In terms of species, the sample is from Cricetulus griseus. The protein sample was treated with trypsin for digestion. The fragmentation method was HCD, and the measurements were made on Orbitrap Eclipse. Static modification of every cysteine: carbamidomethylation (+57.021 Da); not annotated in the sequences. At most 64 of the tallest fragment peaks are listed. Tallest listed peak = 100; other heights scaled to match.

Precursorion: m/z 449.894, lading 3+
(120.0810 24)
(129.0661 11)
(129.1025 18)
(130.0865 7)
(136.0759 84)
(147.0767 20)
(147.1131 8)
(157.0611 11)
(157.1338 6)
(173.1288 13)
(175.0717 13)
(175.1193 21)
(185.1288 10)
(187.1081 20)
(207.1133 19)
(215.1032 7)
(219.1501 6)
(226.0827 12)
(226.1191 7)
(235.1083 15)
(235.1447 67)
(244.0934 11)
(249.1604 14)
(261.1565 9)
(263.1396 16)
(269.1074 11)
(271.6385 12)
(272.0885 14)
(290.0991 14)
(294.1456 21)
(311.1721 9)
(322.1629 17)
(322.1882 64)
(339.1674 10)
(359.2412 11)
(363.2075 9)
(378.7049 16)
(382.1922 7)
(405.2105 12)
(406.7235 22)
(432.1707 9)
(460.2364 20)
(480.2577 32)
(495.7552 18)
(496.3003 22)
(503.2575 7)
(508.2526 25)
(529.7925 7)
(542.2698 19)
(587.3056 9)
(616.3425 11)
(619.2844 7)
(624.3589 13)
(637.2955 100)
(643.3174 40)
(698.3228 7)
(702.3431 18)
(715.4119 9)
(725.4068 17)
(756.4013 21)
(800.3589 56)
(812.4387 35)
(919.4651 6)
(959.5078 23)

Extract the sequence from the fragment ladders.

The precursor appears at m/z 449.894 with charge 3+; its neutral mass is 1346.660 Da.

y series (read from the C-terminus; start 19.018, water plus a proton):
y1 175.1193: +156.1015 = R
y3 359.2412: +184.1219 = possibly A + L/I (order not shown)
y4 496.3003: +137.0591 = H
y5 624.3589: +128.0586 = Q
y6 725.4068: +101.0479 = T
y7 812.4387: +87.0319 = S
y8 959.5078: +147.0691 = F
Subtract the last y ion from the whole peptide (MH+): 388.16 = a gap, left open

In the b series, reading runs from the N-terminus and begins at a proton (1.007):
b2 175.0717: +174.0644 = tentatively S + S
b3 290.0991: +115.0274 = D

Between the cleavages of b 290.0991 and y 959.5078, by the precursor mass: 99.07 = V

Together the steps give [174.0644]DVFSTQH[184.1219]R, with each open stretch written as its mass.

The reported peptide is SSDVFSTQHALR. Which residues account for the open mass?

SS accounts for the 174.0644 gap (calc. 174.064).
AL accounts for the 184.1219 gap (calc. 184.121).
Whole peptide: calculated 1346.658 Da, measured 1346.660.

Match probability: 99%
What each peak is: 322.1882 (int. HAL), 812.4387 (y7), 480.2577 (y8 2+), 120.0810 (imm(F)), 959.5078 (y8), 496.3003 (y4), 406.7235 (y7 2+), 175.1193 (y1), 147.0767 (a2), 725.4068 (y6), 272.0885 (b3-H2O), 290.0991 (b3), 175.0717 (b2), 624.3589 (y5), 359.2412 (y3), 157.0611 (b2-H2O), 587.3056 (y10 2+), 363.2075 (y6 2+), 529.7925 (y9 2+)
Likely co-fragmented peptide: ENIAYLTHTER/3 at m/z 449.56, with 244.0934 (b2), 405.2105 (y3), 542.2698 (y4), 643.3174 (y5), 756.4013 (y6), 919.4651 (y7)